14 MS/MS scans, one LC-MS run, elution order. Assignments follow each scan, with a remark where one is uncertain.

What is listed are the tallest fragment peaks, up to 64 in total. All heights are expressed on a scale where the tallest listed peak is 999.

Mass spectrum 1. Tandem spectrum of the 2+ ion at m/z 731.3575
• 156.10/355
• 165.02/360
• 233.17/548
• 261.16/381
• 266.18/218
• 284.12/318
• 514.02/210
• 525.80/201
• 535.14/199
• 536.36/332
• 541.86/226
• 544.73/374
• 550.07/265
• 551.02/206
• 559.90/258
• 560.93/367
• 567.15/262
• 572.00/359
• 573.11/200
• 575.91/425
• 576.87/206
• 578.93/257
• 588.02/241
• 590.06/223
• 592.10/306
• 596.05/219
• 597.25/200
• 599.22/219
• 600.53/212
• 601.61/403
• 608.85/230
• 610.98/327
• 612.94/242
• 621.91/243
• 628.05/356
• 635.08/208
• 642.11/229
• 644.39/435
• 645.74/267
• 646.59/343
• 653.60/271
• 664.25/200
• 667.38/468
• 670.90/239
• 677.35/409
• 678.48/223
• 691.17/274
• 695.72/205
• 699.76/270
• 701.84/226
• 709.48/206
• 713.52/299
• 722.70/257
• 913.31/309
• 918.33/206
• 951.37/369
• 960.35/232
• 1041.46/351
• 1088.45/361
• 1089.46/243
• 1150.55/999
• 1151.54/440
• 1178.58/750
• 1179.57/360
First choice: LFIHNHEQHHK and a sodium ion in place of a proton (+21.982 Da), position not fixed by the fragments
How sure: probable, 90%
Measured neutral mass: 1460.700 Da
Assigned peaks: a2 at 233.17; b2 at 261.16; y2-H2O at 266.18; y2 at 284.12; y8^2 at 544.73; y9^2 at 601.61; b7 at 913.31; y7 at 951.37; b8 at 1041.46; y8 at 1088.45; y8+i at 1089.46; b9 at 1178.58; b9+i at 1179.57

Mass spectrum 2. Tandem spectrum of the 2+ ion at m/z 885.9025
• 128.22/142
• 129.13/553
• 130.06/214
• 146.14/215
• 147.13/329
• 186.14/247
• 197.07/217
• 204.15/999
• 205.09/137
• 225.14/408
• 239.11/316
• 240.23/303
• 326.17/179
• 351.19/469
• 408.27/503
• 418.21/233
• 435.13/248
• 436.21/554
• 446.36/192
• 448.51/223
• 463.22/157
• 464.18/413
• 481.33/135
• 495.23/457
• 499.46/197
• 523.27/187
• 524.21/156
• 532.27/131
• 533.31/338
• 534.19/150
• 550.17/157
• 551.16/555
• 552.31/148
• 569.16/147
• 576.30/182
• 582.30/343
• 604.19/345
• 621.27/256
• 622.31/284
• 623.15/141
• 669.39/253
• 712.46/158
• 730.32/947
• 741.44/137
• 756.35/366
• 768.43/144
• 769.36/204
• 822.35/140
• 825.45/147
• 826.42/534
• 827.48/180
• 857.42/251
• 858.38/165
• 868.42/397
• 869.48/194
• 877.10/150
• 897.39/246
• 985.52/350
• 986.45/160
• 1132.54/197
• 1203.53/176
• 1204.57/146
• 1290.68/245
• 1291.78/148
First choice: QQSHSAFGATSSSSGFGK
How sure: confident, 99%
Calculated monoisotopic mass: 1769.7969 Da | Error: -3.6 ppm | Matched intensity: 61% | Bonds covered: 13 of 17 | Measured neutral mass: 1769.790 Da | Cleavage: one end was not made by the enzyme
Assigned peaks: y1-H2O at 129.13; y1 at 147.13; y2-H2O at 186.14; y2 at 204.15; b2-H2O at 239.11; b3-H2O at 326.17; y3 at 351.19; y4 at 408.27; b4-H2O at 463.22; b4-NH3 at 464.18; b4 at 481.33; y5 at 495.23; b5-H2O at 550.17; b5-NH3 at 551.16; b5-NH3+i at 552.31; y6 at 582.30; b6-H2O at 621.27; b6-NH3 at 622.31; b6-NH3+i at 623.15; y7 at 669.39; y8 at 756.35; b7-H2O at 768.43; b7-NH3 at 769.36; b8-H2O at 825.45; b8-NH3 at 826.42; b8-NH3+i at 827.48; y9 at 857.42; y9+i at 858.38; prec-H2O^2 at 877.10; b9-NH3 at 897.39; y11 at 985.52; y11+i at 986.45; y12 at 1132.54; y13 at 1203.53; y13+i at 1204.57; y14 at 1290.68; y14+i at 1291.78

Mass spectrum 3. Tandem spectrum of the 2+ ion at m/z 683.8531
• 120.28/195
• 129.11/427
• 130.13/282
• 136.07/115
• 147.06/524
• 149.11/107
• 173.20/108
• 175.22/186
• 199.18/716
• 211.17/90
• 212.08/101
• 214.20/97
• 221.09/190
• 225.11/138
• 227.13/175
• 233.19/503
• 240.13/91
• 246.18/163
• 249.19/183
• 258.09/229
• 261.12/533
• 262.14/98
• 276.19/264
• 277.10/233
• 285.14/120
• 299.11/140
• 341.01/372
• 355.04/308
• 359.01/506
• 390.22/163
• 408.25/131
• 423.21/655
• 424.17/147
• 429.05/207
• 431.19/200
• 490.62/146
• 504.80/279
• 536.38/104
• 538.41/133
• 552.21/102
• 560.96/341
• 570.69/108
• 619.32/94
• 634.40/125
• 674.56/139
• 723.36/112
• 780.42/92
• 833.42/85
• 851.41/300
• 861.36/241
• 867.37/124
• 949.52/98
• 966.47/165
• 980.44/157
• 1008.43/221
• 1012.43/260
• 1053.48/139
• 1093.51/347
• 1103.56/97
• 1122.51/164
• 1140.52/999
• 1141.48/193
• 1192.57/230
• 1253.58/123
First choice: LISSDGHEFIVK, carrying a sodium ion in place of a proton (+21.982 Da) at an undetermined site
How sure: probable, 90%
Measured neutral mass: 1365.692 Da
Assigned peaks: y1-H2O at 129.11; y1 at 147.06; a2 at 199.18; b2 at 227.13; y2 at 246.18; b8^2 at 431.19; y10^2 at 570.69; b8 at 861.36; y8 at 966.47; a9 at 980.44; b9 at 1008.43; y9 at 1053.48; b10-H2O at 1103.56; y10-H2O at 1122.51; y10 at 1140.52; y10+i at 1141.48; a11 at 1192.57; y11 at 1253.58

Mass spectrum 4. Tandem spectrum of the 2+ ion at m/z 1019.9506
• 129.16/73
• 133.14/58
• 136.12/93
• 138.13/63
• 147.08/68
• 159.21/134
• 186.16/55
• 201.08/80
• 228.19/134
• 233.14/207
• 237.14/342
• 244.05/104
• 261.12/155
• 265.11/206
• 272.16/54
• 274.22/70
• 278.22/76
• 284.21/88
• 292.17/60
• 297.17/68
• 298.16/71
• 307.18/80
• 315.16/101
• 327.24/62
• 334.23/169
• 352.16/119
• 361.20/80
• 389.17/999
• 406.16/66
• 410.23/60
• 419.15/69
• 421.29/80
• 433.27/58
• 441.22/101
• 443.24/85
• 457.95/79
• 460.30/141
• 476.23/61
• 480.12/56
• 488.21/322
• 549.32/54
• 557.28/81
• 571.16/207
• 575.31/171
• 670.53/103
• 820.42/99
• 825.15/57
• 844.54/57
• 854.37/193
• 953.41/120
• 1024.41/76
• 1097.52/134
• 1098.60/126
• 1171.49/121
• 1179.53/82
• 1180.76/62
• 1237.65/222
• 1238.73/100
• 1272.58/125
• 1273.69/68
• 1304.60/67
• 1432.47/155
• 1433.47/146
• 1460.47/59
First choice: TYSVGVC[Carbamidomethyl]TFAVGPEQGGC[Carbamidomethyl]K with a sodium ion in place of a proton (+21.982 Da); the site is not settled
How sure: probable, 90%
Measured neutral mass: 2037.887 Da
Assigned peaks: y1-H2O at 129.16; imm Y at 136.12; y1 at 147.08; a2 at 237.14; b2 at 265.11; y2 at 307.18; b3-H2O at 334.23; b3 at 352.16; y4 at 421.29; b4-H2O at 433.27; a5 at 480.12; y5 at 549.32; y16^2 at 844.54; y8 at 854.37; y9 at 953.41; y10 at 1024.41; y11 at 1171.49; y12 at 1272.58; y12+i at 1273.69; y13 at 1432.47; y13+i at 1433.47

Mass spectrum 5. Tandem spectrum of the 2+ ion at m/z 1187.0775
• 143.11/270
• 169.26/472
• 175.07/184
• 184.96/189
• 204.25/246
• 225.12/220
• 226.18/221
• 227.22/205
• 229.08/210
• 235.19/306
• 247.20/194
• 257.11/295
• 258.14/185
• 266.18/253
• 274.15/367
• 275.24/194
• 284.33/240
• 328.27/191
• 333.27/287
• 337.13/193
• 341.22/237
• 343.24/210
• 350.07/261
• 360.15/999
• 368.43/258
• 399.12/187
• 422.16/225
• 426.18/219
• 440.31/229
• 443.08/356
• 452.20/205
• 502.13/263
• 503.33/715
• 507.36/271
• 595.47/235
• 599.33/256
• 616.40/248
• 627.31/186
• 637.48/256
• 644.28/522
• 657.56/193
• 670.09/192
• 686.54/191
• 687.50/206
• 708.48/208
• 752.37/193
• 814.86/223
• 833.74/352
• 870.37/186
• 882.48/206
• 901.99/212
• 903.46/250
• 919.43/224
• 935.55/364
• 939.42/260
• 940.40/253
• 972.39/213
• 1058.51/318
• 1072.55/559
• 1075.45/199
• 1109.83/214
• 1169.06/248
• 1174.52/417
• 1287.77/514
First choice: C[Carbamidomethyl]AQFHPTEDLVVSASLDQTVR
How sure: probable, 90%
Calculated monoisotopic mass: 2372.1431 Da | Error: -1.1 ppm | Matched intensity: 27% | Bonds covered: 9 of 20 | Measured neutral mass: 2372.140 Da | Cleavage: one end was not made by the enzyme
Assigned peaks: y1 at 175.07; y2 at 274.15; b3 at 360.15; y4 at 503.33; b4 at 507.36; b5-NH3 at 627.31; b5 at 644.28; a9 or y10-NH3 at 1058.51; y10 at 1075.45; y11 at 1174.52; y12 at 1287.77

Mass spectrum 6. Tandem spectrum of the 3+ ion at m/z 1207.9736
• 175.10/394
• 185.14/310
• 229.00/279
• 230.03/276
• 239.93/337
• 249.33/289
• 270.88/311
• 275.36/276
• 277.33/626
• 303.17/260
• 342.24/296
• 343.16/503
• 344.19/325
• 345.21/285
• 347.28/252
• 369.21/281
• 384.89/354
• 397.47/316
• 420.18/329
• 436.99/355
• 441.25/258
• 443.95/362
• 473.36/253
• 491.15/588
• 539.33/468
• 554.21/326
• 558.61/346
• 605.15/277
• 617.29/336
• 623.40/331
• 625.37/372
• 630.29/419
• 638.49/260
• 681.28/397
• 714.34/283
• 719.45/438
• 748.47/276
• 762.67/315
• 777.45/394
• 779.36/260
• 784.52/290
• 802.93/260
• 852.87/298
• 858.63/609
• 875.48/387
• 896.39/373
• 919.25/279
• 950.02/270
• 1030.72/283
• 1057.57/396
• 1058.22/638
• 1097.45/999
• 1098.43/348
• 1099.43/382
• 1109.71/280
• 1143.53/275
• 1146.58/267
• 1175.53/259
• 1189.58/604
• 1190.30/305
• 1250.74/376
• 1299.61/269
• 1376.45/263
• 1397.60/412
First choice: EGYSGTNTGNVHIIADLYAEVIGVLAQSKFQAVR with an M+1 precursor
How sure: unlikely, 25%
Lower-ranked matches: something else - likely, 75%
Measured neutral mass: 3620.899 Da (M+1 peak)
Assigned peaks: y1 at 175.10; b4 at 436.99; y4 at 473.36; y6 at 748.47; y16^2 at 858.63; y25^3 at 919.25; y21^2 at 1146.58

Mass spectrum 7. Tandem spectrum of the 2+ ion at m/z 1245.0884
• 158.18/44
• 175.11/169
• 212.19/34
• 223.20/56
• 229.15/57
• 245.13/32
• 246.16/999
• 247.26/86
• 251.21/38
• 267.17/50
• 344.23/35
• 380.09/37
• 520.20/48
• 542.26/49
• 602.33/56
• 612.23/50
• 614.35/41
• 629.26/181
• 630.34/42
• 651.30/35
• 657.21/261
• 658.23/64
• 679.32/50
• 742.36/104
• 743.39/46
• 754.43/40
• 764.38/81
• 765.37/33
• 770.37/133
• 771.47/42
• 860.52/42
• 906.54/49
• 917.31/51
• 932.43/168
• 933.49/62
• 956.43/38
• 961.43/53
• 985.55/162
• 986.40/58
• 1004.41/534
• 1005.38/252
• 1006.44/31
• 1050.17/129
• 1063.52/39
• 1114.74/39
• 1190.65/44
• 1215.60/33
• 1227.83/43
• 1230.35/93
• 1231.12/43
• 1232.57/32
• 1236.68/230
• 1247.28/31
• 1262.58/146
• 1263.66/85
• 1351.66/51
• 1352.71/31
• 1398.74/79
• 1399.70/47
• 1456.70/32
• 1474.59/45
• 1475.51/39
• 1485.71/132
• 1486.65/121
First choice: FNEEHIPDSPFVVPVASPSGDAR, carrying a sodium ion in place of a proton (+21.982 Da) at an undetermined site
How sure: probable, 90%
Measured neutral mass: 2488.162 Da
Assigned peaks: y1-NH3 at 158.18; y1 at 175.11; y2-NH3 at 229.15; b2-NH3 at 245.13; y2 at 246.16; y3-NH3 at 344.23; b4 at 520.20; y6 at 602.33; a5 at 629.26; y13^2 at 651.30; b5 at 657.21; b5+i at 658.23; a6 or y8-H2O at 742.36; b6 at 770.37; b6+i at 771.47; y17^2 at 860.52; y10 at 956.43; y19^2 at 985.55; b8 at 1004.41; b8+i at 1005.38; y20^2 at 1050.17; a9 at 1063.52; y21^2 at 1114.74; y14 at 1398.74; y14+i at 1399.70; y15 at 1485.71; y15+i at 1486.65

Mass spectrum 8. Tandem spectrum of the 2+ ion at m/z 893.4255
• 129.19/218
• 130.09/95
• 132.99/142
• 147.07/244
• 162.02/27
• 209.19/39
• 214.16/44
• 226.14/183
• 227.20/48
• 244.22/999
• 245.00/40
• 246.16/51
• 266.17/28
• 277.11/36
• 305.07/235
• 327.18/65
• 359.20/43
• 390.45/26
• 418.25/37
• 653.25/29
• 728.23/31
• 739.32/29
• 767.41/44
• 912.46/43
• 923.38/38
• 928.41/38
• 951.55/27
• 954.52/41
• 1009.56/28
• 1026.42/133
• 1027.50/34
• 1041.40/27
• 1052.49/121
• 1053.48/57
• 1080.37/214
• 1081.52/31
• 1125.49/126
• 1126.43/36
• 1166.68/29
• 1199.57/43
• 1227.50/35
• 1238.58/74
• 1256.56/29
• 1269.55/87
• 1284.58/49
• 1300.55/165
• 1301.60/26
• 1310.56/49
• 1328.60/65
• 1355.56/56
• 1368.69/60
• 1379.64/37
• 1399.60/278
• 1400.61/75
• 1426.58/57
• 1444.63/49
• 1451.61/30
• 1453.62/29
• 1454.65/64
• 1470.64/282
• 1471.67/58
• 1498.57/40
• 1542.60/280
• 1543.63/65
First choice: SGC[Carbamidomethyl]IVNNLAEFTVDPK with a sodium ion in place of a proton (+21.982 Da) (unlocalised)
How sure: probable, 90%
Measured neutral mass: 1784.836 Da
Assigned peaks: y1-H2O at 129.19; y1 at 147.07; y2-H2O at 226.14; y2 at 244.22; a3 at 277.11; b3 at 305.07; y3 at 359.20; b4 at 418.25; b7-NH3 at 728.23; b9-NH3 at 912.46; y8 at 928.41; y9 at 1041.40; a10 at 1052.49; b10 at 1080.37; b10+i at 1081.52; a11 at 1199.57; b11 at 1227.50; y11 at 1269.55; a12 at 1300.55; b12-H2O at 1310.56; b12 at 1328.60; y12 at 1368.69; a13 at 1399.60; b14 at 1542.60; b14+i at 1543.63

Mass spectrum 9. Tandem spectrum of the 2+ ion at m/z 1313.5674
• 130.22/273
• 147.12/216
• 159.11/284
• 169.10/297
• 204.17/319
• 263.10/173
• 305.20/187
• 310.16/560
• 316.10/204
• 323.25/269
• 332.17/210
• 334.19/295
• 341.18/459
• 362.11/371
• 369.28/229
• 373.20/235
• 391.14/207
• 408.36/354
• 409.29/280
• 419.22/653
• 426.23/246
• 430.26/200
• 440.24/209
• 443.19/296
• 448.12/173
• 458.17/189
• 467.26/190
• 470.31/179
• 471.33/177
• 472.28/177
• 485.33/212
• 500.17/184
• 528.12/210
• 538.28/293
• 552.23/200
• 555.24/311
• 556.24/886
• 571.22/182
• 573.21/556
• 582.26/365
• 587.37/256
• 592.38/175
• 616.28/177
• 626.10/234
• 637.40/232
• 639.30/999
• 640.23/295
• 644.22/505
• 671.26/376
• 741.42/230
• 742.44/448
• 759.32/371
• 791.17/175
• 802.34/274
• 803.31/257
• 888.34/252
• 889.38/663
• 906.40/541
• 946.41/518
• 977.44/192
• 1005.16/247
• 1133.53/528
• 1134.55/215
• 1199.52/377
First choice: WSLDSC[Carbamidomethyl]STQLGEEPFSYGYGGTGK
How sure: probable, 90%
Calculated monoisotopic mass: 2625.1329 Da | Error: -4.8 ppm | Matched intensity: 27% | Bonds covered: 10 of 23 | Measured neutral mass: 2625.120 Da | Cleavage: one end was not made by the enzyme
Assigned peaks: y1 at 147.12; y2 at 204.17; y3 at 305.20; y4 at 362.11; b3-H2O at 369.28; y5 at 419.22; b5-H2O at 571.22; y6 at 582.26; y7 at 639.30; y7+i at 640.23; y8 at 802.34; y9 at 889.38; y11 at 1133.53; y11+i at 1134.55

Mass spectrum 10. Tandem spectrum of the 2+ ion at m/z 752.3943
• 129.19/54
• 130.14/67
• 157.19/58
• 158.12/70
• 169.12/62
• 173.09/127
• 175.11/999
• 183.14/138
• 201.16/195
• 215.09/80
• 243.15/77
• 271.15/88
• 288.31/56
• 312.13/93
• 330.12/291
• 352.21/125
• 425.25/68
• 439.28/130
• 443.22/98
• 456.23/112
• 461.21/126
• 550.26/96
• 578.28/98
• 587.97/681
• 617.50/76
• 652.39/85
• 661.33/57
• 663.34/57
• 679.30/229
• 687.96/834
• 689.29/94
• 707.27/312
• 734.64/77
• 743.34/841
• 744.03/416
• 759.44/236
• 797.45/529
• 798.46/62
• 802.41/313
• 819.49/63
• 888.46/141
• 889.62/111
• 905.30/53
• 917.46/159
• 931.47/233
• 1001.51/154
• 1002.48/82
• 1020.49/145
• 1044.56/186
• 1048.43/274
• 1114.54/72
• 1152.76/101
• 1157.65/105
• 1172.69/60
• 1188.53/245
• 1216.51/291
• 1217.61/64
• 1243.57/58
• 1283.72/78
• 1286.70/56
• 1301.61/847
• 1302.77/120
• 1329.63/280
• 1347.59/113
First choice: EAELLEPLMPAIR with a sodium ion in place of a proton (+21.982 Da); the site is not settled
How sure: probable, 90%
Measured neutral mass: 1502.774 Da
Assigned peaks: y1-H2O at 157.19; y1-NH3 at 158.12; a2 at 173.09; y1 at 175.11; b2-H2O at 183.14; b2 at 201.16; y2-NH3 at 271.15; y2 at 288.31; b3-H2O at 312.13; b3 at 330.12; b4-H2O at 425.25; y4-NH3 at 439.28; b4 at 443.22; y4 at 456.23; y10^2 at 587.97; y11^2 at 652.39; y12^2 at 687.96; b6-H2O at 689.29; b6 at 707.27; prec-H2O^2 at 743.34; y7 at 797.45; y7+i at 798.46; b8 at 917.46; y8-NH3 at 931.47; a9 at 1020.49; y9-NH3 at 1044.56; b9 at 1048.43; y10-NH3 at 1157.65; a11 at 1188.53; b11 at 1216.51; b11+i at 1217.61; y11-NH3 at 1286.70; b12 at 1329.63

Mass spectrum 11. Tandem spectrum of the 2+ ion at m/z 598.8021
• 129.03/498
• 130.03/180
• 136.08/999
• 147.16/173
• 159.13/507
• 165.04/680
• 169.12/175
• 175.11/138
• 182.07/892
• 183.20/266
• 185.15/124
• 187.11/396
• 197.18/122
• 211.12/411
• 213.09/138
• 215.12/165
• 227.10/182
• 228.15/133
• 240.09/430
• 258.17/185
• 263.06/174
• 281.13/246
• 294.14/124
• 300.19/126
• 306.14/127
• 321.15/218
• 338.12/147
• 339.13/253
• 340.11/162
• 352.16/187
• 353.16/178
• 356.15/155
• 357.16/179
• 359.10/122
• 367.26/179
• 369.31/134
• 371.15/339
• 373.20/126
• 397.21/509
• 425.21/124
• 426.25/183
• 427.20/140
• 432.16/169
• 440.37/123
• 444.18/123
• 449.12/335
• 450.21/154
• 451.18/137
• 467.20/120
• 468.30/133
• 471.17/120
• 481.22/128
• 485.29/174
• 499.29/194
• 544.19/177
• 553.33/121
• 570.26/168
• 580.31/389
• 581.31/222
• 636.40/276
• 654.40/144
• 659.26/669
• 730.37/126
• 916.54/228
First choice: EKPLWFDVY
How sure: confident, 99%
Calculated monoisotopic mass: 1195.5914 Da | Error: -1.4 ppm | Matched intensity: 28% | Bonds covered: 5 of 8 | Measured neutral mass: 1195.590 Da | Cleavage: one end was not made by the enzyme
Assigned peaks: imm Y at 136.08; imm W at 159.13; y1 at 182.07; b2-H2O at 240.09; b2 at 258.17; y2-H2O at 263.06; y2 at 281.13; b3-NH3 at 338.12; b4 at 468.30; b5-H2O at 636.40; b5 at 654.40; b7 at 916.54

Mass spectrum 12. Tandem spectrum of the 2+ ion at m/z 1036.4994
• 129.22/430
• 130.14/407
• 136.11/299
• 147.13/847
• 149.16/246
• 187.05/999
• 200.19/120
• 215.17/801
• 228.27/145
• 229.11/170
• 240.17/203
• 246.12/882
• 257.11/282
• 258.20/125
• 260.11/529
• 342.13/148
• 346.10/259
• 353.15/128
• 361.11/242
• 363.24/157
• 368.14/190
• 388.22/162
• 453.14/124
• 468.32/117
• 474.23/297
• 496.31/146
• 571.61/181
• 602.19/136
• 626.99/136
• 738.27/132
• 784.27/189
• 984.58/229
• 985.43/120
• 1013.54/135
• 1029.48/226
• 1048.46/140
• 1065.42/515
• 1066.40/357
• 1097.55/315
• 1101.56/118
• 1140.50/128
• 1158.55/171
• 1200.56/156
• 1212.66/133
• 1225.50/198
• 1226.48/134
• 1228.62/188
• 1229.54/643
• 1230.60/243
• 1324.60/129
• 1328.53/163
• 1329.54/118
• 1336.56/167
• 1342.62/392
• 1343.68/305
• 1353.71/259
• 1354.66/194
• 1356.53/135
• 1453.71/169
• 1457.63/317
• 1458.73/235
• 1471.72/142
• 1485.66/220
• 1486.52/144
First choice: DVMQQQLAEYQELLDVK with a sodium ion in place of a proton (+21.982 Da); the site is not settled
How sure: probable, 90%
Measured neutral mass: 2070.984 Da
Assigned peaks: imm Y at 136.11; y1 at 147.13; a2 at 187.05; b2 at 215.17; y2-NH3 at 229.11; y2 at 246.12; b3 at 346.10; y3 at 361.11; y4 or b4 at 474.23; b5 at 602.19; y6 at 738.27; y8 at 1029.48; y9-H2O at 1140.50; y9 at 1158.55; y10 at 1229.54; y10+i at 1230.60; y11-H2O at 1324.60; y11 at 1342.62; y11+i at 1343.68; y12-NH3 at 1453.71; b12 at 1485.66; b12+i at 1486.52

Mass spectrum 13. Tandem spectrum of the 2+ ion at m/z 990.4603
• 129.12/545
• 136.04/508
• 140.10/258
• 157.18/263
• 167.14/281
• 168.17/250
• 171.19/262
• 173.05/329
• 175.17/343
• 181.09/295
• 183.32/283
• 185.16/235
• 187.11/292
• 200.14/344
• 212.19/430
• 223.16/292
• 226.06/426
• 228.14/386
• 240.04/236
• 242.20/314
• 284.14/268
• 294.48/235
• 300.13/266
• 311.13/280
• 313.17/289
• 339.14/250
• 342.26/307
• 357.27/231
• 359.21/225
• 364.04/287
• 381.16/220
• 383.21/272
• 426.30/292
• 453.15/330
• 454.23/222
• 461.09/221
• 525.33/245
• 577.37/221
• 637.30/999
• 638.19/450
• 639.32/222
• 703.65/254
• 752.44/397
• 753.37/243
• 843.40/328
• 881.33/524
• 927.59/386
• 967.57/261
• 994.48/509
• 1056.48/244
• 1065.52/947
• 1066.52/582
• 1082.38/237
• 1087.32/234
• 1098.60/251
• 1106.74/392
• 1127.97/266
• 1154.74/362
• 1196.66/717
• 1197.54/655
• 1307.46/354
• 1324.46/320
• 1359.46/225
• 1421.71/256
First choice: IGEDGPSQMALEDLAMFR
How sure: confident, 99%
Calculated monoisotopic mass: 1978.9128 Da | Error: -3.4 ppm | Matched intensity: 37% | Bonds covered: 11 of 17 | Measured neutral mass: 1978.906 Da | Cleavage: one end was not made by the enzyme
Assigned peaks: y1-H2O at 157.18; b2 at 171.19; y1 at 175.17; b3 at 300.13; y3 at 453.15; y5 at 637.30; y5+i at 638.19; y6 at 752.44; y6+i at 753.37; y7 at 881.33; y8 at 994.48; y9 at 1065.52; y9+i at 1066.52; b11-NH3 at 1082.38; y10 at 1196.66; y10+i at 1197.54; y11 at 1324.46

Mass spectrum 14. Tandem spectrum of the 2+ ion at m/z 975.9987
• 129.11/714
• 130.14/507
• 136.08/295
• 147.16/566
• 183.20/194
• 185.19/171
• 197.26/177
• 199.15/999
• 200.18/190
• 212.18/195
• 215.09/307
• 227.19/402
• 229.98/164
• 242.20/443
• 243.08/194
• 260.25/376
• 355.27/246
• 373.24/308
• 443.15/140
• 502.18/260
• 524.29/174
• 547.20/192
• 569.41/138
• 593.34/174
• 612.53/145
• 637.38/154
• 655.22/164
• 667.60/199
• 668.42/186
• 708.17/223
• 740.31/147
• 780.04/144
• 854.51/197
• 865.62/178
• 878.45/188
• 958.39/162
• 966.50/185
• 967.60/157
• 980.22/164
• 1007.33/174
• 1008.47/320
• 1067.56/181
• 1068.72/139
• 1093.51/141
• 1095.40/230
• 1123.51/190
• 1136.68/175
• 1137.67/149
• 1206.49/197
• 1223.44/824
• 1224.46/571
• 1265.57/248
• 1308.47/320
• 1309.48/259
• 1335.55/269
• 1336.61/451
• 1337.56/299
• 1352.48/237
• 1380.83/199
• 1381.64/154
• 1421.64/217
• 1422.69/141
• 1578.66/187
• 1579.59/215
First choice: LLQTDDEEEAGLLELLK, carrying a sodium ion in place of a proton (+21.982 Da) at an undetermined site
How sure: probable, 90%
Measured neutral mass: 1949.983 Da
Assigned peaks: y1-H2O at 129.11; y1 at 147.16; a2 at 199.15; b2 at 227.19; y2-H2O at 242.20; y2 at 260.25; b3 at 355.27; y3 at 373.24; y4 at 502.18; y9 at 1007.33; b9 at 1095.40; y10 at 1136.68; y10+i at 1137.67; b11-NH3 at 1206.49; b11 at 1223.44; b11+i at 1224.46; y11 at 1265.57; b12 at 1336.61; b12+i at 1337.56; y12 at 1380.83; y12+i at 1381.64; a13 at 1421.64; b14 at 1578.66

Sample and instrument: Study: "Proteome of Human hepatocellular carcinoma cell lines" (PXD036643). Sample organism: Homo sapiens. Cells lysed in T-PER with sonication, FASP trypsin digestion, high-pH reversed-phase tip fractionation into six fractions; nanoLC C18 80-min gradient on Orbitrap Fusion Lumos, DDA with HCD and ion-trap MS2. enzyme=trypsin. The technique used to fragment the peptides was HCD. Fragment tolerance: 0.5 m/z.